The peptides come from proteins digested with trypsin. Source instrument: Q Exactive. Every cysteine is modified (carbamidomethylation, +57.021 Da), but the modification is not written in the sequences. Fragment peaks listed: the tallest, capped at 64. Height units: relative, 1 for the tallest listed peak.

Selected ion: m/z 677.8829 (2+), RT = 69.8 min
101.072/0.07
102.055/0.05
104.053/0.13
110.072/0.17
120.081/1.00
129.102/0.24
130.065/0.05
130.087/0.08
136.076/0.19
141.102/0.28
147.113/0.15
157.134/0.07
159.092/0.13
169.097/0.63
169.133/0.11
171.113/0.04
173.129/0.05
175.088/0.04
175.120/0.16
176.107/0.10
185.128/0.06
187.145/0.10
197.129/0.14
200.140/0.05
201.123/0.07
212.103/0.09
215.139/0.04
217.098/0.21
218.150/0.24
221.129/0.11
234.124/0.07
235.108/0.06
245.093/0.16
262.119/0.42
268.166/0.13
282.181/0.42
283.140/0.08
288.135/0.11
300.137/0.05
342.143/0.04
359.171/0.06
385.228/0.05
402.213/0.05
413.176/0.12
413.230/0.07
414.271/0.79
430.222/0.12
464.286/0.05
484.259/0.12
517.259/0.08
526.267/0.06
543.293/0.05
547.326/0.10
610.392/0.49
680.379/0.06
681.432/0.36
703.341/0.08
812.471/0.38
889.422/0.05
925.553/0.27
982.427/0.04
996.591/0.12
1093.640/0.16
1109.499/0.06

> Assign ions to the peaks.
mz,ion
147.113,y1
218.150,y2
414.271,y4
610.392,y6
681.432,y7
812.471,y8
925.553,y9
996.591,y10
1093.640,y11
547.326,y11++
262.119,b2
359.171,b3
543.293,b5
129.102,y1-H2O
130.087,y1-NH3
200.140,y2-H2O
201.123,y2-NH3
245.093,b2-NH3
342.143,b3-NH3
526.267,b5-NH3
234.124,a2
141.102,int PA-CO
157.134,int AL-CO
169.097,int PA
169.133,int PV-CO
171.113,int VA
185.128,int AL
197.129,int PV
212.103,int NP
268.166,int APV
282.181,int PAL
283.140,int NPA
300.137,int MAP
464.286,int PVPVA
484.259,int PALMA
104.053,immonium M
120.081,immonium F

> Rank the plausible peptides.
- FNPALMAPVPVAK - 99%